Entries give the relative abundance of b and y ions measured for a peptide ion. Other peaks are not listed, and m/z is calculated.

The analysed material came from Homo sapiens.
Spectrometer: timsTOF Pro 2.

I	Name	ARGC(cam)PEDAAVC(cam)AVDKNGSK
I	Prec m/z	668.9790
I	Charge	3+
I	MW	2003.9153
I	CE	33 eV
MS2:
1258.530 ... 312 [b12], 1187.493 ... 354 [b11], 1148.573 ... 349 [y11], 1077.536 ... 406 [y10], 1027.463 ... 109 [b10], 978.467 ... 572 [y9]
928.394 ... 453 [b9], 889.396 ... 557 [y17(2+)], 857.357 ... 593 [b8], 818.437 ... 489 [y8], 786.320 ... 999 [b7], 747.400 ... 343 [y7]
736.816 ... 198 [b14(2+)], 671.293 ... 515 [b6], 648.331 ... 312 [y6], 610.309 ... 510 [y12(2+)], 594.250 ... 421 [b11(2+)], 574.790 ... 395 [y11(2+)]
539.271 ... 853 [y10(2+)], 533.304 ... 479 [y5], 489.737 ... 427 [y9(2+)], 464.701 ... 843 [b9(2+)], 445.198 ... 442 [b4], 429.182 ... 536 [b8(2+)]
393.664 ... 833 [b7(2+)], 324.669 ... 812 [y6(2+)]

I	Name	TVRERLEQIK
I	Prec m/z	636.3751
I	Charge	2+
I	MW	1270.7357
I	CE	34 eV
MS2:
1125.637 ... 504 [b9], 915.526 ... 514 [y7], 786.483 ... 215 [y6], 642.368 ... 840 [b5], 630.382 ... 756 [y5], 486.267 ... 383 [b4]
388.255 ... 999 [y3]

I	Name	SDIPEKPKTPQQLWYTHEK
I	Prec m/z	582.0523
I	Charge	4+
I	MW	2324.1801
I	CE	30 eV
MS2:
1329.659 ... 95 [y10], 1104.547 ... 374 [y8], 1005.526 ... 265 [y16(2+)], 996.536 ... 95 [b9], 976.489 ... 81 [y7], 906.470 ... 367 [b15(2+)]
892.478 ... 392 [y14(2+)], 863.405 ... 533 [y6], 828.431 ... 402 [y13(2+)], 824.938 ... 360 [b14(2+)], 715.857 ... 282 [y11(2+)], 677.325 ... 999 [y5]
675.357 ... 191 [b12(2+)], 665.333 ... 339 [y10(2+)], 611.327 ... 346 [b11(2+)], 547.298 ... 339 [b10(2+)], 514.262 ... 395 [y4], 488.748 ... 381 [y7(2+)]
432.206 ... 413 [y6(2+)], 413.214 ... 244 [y3], 316.150 ... 328 [b3], 276.155 ... 279 [y2]

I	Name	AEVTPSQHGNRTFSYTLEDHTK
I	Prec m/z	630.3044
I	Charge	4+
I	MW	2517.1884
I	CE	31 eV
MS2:
1240.584 ... 594 [y10], 1059.504 ... 831 [y18(2+)], 1010.977 ... 419 [y17(2+)], 1006.484 ... 189 [y8], 967.461 ... 182 [y16(2+)], 945.461 ... 545 [b17(2+)]
843.421 ... 503 [y7], 838.395 ... 650 [b15(2+)], 834.902 ... 629 [y14(2+)], 742.373 ... 384 [y6], 629.289 ... 650 [y5], 500.246 ... 349 [y4]
422.214 ... 859 [y7(2+)], 401.203 ... 531 [b4], 385.219 ... 342 [y3], 371.690 ... 999 [y6(2+)], 300.155 ... 580 [b3]

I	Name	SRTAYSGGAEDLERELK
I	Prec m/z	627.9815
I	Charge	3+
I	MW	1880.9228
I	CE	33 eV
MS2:
1303.649 ... 230 [y12], 1102.574 ... 384 [y9], 1095.470 ... 316 [b11], 1031.537 ... 398 [y8], 980.443 ... 118 [b10], 902.494 ... 371 [y7]
868.416 ... 999 [b16(2+)], 851.401 ... 457 [b9], 819.902 ... 411 [y15(2+)], 811.874 ... 886 [b15(2+)], 787.467 ... 601 [y6], 780.363 ... 479 [b8]
747.353 ... 375 [b14(2+)], 733.860 ... 674 [y13(2+)], 723.342 ... 448 [b7], 674.383 ... 357 [y5], 669.302 ... 163 [b13(2+)], 666.321 ... 542 [b6]
652.328 ... 488 [y12(2+)], 608.812 ... 339 [y11(2+)], 580.301 ... 41 [y10(2+)], 579.289 ... 809 [b5], 551.791 ... 484 [y9(2+)], 548.239 ... 601 [b11(2+)]
545.341 ... 443 [y4], 516.272 ... 556 [y8(2+)], 490.725 ... 529 [b10(2+)], 451.751 ... 335 [y7(2+)], 426.204 ... 534 [b9(2+)], 416.225 ... 547 [b4]
390.685 ... 719 [b8(2+)], 389.239 ... 312 [y3], 337.695 ... 443 [y5(2+)], 260.197 ... 416 [y2]

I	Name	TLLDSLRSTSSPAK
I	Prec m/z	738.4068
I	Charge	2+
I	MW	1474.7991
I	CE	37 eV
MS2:
1329.701 ... 178 [b13], 1261.675 ... 250 [y12], 1161.611 ... 812 [b11], 1148.591 ... 758 [y11], 1074.579 ... 535 [b10], 987.547 ... 642 [b9]
946.532 ... 758 [y9], 886.499 ... 758 [b8], 677.346 ... 776 [y7], 590.314 ... 250 [y6], 530.282 ... 321 [b5], 489.267 ... 696 [y5]
402.235 ... 999 [y4], 315.203 ... 660 [y3]

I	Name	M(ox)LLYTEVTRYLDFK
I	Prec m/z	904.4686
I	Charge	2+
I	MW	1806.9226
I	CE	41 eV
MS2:
1547.810 ... 267 [y12], 1514.756 ... 261 [b12], 1434.726 ... 124 [y11], 1399.729 ... 118 [b11], 1271.663 ... 391 [y10], 1170.615 ... 298 [y9]
1123.582 ... 304 [b9], 1041.573 ... 143 [y8], 967.480 ... 490 [b8], 942.504 ... 329 [y7], 841.457 ... 236 [y6], 638.322 ... 502 [b5]
537.274 ... 403 [b4], 409.208 ... 596 [y3], 374.211 ... 993 [b3], 294.181 ... 739 [y2], 261.127 ... 999 [b2]

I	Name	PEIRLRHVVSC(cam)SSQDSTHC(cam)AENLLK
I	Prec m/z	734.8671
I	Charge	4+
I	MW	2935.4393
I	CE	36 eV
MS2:
1086.494 ... 433 [y19(2+)], 976.984 ... 611 [b17(2+)], 926.460 ... 401 [b16(2+)], 882.944 ... 675 [b15(2+)], 847.434 ... 999 [y7], 825.431 ... 738 [b14(2+)]
687.404 ... 426 [y6], 616.366 ... 458 [y5], 586.790 ... 859 [y10(2+)], 543.274 ... 484 [y9(2+)], 501.304 ... 235 [b8(2+)], 492.750 ... 834 [y8(2+)]
260.197 ... 834 [y2]

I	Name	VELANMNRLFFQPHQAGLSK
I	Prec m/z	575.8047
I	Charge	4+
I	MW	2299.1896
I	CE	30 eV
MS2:
1112.585 ... 723 [y10], 980.005 ... 487 [y17(2+)], 965.516 ... 723 [y9], 944.486 ... 763 [y16(2+)], 928.467 ... 999 [b8], 837.458 ... 723 [y8]
821.944 ... 796 [y14(2+)], 764.923 ... 487 [y13(2+)], 740.405 ... 317 [y7], 630.330 ... 658 [y11(2+)], 603.346 ... 382 [y6], 475.287 ... 707 [y5]
419.233 ... 439 [y8(2+)], 342.202 ... 179 [b3], 229.118 ... 926 [b2]

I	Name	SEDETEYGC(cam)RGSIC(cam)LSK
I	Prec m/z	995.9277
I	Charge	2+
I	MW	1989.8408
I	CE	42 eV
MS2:
1429.656 ... 429 [y12], 1371.512 ... 67 [b12], 1300.614 ... 466 [y11], 854.305 ... 417 [b7], 691.242 ... 999 [b6], 620.344 ... 429 [y5]
332.109 ... 539 [b3]

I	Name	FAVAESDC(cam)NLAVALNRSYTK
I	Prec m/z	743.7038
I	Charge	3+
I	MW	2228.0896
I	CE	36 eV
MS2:
1122.627 ... 125 [y10], 1041.999 ... 151 [b19(2+)], 1041.518 ... 166 [y19(2+)], 1005.999 ... 488 [y18(2+)], 956.465 ... 577 [y17(2+)], 952.521 ... 170 [y8]
920.947 ... 240 [y16(2+)], 881.484 ... 151 [y7], 856.425 ... 999 [y15(2+)], 812.909 ... 341 [y14(2+)], 768.400 ... 209 [y6], 755.396 ... 161 [y13(2+)]
605.293 ... 187 [b6], 518.261 ... 190 [b5], 498.256 ... 26 [y4], 318.181 ... 415 [b3], 219.113 ... 307 [b2]

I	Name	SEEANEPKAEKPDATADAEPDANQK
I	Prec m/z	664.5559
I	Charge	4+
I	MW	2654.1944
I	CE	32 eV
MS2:
1159.523 ... 326 [y11], 987.438 ... 464 [y9], 892.403 ... 524 [b17(2+)], 872.411 ... 121 [y8], 672.331 ... 999 [y6], 460.251 ... 397 [y4]
417.162 ... 237 [b4], 336.669 ... 706 [y6(2+)]

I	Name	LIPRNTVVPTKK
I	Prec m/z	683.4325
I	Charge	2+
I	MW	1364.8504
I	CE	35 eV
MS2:
1219.752 ... 409 [b11], 1139.690 ... 437 [y10], 1091.657 ... 659 [b10], 990.609 ... 165 [b9], 893.557 ... 999 [b8], 794.488 ... 601 [b7]
695.420 ... 272 [b6], 671.445 ... 187 [y6], 572.377 ... 698 [y5], 473.308 ... 925 [y4], 275.208 ... 914 [y2]